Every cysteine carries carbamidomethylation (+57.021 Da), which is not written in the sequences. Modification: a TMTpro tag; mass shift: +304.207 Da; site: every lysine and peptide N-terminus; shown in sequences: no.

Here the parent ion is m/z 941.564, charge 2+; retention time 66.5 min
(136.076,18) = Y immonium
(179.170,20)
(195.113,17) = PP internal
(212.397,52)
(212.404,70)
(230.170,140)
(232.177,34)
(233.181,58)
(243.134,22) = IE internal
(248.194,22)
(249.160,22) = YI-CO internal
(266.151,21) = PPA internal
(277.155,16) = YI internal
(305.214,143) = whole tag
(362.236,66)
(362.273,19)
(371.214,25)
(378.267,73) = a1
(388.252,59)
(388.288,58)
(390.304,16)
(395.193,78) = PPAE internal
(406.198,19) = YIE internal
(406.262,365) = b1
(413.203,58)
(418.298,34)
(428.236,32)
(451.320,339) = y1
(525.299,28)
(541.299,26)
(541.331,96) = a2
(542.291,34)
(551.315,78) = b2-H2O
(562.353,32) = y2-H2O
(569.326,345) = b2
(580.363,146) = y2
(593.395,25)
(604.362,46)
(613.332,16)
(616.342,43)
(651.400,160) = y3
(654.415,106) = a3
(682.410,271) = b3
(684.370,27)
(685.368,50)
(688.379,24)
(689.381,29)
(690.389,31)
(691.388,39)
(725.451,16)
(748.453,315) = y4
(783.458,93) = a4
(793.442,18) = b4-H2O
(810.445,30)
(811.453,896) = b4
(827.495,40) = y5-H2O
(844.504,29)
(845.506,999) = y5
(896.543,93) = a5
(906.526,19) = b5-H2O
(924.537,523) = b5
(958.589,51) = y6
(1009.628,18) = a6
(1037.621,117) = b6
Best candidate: TYIELLPPAEK, confident, 99%
Intensity explained: 82% | Bond coverage: 10 of 10 | Measured neutral mass: 1881.113 Da | Order taken from the database: none

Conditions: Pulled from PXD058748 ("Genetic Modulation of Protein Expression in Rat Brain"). The sample was sourced from Rattus norvegicus. Experimental condition: material: whole brain. Digestion of the proteins employed trypsin. Mass spectrometer: Orbitrap Fusion. Fragmentation method: HCD.